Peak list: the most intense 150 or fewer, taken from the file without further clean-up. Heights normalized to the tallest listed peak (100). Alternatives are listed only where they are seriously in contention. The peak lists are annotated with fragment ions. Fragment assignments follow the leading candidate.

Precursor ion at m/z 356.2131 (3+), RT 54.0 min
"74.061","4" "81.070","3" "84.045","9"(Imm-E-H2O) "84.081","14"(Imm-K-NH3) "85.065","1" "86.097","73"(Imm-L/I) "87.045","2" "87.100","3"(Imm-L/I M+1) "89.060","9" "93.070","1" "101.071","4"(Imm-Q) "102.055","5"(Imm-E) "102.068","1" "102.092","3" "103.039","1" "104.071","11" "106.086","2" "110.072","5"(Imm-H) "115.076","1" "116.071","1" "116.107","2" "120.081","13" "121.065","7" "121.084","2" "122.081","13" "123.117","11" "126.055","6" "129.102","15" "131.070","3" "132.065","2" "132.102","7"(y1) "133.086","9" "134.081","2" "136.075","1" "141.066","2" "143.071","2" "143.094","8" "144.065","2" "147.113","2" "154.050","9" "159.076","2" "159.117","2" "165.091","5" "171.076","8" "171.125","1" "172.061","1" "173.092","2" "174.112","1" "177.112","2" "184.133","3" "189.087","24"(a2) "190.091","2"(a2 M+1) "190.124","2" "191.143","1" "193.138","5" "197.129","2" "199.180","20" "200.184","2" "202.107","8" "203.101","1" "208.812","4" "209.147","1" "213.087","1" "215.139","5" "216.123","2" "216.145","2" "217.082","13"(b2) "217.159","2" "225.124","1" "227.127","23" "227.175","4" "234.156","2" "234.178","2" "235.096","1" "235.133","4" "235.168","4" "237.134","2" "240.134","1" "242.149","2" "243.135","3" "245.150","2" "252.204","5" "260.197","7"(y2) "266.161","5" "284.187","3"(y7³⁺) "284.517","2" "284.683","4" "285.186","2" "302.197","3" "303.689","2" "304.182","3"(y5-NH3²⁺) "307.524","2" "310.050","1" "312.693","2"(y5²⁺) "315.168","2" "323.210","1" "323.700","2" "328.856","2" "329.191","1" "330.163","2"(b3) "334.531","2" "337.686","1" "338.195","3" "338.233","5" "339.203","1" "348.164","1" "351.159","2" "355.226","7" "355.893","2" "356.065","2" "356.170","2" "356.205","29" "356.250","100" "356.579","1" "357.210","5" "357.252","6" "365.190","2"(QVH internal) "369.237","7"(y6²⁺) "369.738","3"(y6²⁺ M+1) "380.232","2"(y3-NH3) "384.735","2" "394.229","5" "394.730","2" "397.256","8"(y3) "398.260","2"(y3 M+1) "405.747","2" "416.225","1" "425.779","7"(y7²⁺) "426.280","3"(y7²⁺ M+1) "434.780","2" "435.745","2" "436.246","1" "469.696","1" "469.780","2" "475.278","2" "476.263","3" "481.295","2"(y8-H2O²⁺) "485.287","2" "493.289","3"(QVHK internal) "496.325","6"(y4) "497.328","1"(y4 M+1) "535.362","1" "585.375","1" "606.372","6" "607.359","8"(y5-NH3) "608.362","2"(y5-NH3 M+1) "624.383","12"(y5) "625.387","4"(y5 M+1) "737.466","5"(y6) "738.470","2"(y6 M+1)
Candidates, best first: {"SELIQVHKL": 0.99}
Modified residues: none; Chemical formula: C48H83N13O14; Calculated mass: 1065.6182 Da; Precursor mass error: -0.7 ppm; Explained intensity: 32%; Cleavages seen: 7 of 8; Measured neutral mass: 1065.617 Da

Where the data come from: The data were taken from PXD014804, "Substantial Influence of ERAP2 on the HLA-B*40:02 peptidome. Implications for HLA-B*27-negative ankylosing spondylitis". Species sampled: Homo sapiens. Sample conditions: strain: HMy2.C1R transfected with HLA-B*40:02; material: B lymphoblastoid cells; extract: HLA class I-bound peptides (W6/32 immunoaffinity, acid elution). The samples were not digested with a protease. Precursors were fragmented using HCD; instrument: Q Exactive.